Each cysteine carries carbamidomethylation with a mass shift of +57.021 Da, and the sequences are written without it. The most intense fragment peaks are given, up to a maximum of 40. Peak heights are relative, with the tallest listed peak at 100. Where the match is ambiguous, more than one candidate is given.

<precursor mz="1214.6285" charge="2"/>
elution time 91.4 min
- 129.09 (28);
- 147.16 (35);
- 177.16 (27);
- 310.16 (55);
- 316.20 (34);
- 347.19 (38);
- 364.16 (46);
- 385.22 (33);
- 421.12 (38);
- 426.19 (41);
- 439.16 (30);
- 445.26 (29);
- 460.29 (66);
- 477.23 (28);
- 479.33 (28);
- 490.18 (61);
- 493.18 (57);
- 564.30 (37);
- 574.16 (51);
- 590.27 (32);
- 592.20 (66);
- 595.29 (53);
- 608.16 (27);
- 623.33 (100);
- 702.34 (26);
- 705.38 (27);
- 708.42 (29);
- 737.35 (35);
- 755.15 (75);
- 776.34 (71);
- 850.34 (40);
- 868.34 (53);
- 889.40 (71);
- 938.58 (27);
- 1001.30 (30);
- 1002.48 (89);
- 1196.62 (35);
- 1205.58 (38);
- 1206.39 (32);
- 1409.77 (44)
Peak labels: 129.09: y(1)-H2O, 147.16: y(1), 310.16: y(2), 439.16: y(3), 595.29: y(5), 705.38: y(12)^2+, 708.42: y(6), 776.34: b(7)-NH3, 889.40: b(8)-NH3, 1002.48: b(9)-NH3, 1205.58: parent-H2O^2+, 1409.77: y(12)
Match: QPGFPEHILPAYLEQLGVEYK
P(correct): 0.90
Modified residues: none
Chemical formula: C115H170N26O32
Calculated mass: 2427.2474 Da
Bond coverage: 6 of 20
Order taken from the database: Q1-L9, P10-Q15, G17-V18

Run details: The sample derives from Salmonella phage SPN3US. Sample details: material: cells; medium: M9CA medium with glucose. Digested with trypsin. The instrument was Orbitrap Fusion Lumos. Fragments were measured at unit resolution, so match them within 0.5 m/z.